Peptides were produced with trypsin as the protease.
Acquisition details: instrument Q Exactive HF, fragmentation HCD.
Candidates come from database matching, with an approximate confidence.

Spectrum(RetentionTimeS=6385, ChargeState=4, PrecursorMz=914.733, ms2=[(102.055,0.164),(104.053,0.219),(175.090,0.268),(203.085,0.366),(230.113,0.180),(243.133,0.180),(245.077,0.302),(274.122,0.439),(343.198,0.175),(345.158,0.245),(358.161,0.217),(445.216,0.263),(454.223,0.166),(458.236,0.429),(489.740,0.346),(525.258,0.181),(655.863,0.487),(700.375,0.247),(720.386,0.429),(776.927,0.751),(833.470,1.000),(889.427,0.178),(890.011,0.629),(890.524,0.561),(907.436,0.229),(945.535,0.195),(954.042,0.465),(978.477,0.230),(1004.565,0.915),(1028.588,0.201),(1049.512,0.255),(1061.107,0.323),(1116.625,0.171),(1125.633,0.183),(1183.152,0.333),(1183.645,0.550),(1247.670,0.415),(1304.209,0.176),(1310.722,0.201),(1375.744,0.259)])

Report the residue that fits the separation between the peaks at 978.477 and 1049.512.
Spacing 71.035 -> alanine (A), residue mass 71.037.

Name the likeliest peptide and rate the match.
  MAAAFNTTVAALEDELTQLILEGLINARIDSHSK (confidence 99%)

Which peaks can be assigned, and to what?
mz,ion
833.47,y15(2+)
1004.57,y18(2+)
776.93,y14(2+)
890.01,y16(2+)
1183.65,y21(2+) 13C
655.86,y12(2+)
954.04,y17(2+)
274.12,b3
458.24,y4
720.39,y13(2+)
1247.67,y22(2+)
203.09,b2
1183.15,y21(2+)
1061.11,y19(2+)
245.08,int. ED
175.09,a2
1049.51,b11
345.16,b4
978.48,b10
907.44,b9
104.05,imm. M
358.16,int. LED
1310.72,y12
945.54,y17-NH3(2+)
1125.63,y20(2+)
243.13,int. LE
230.11,int. TQ
889.43,b9-H2O
1304.21,y23(2+)
343.20,int. LTQ
1116.63,y20-H2O(2+)
102.06,imm. E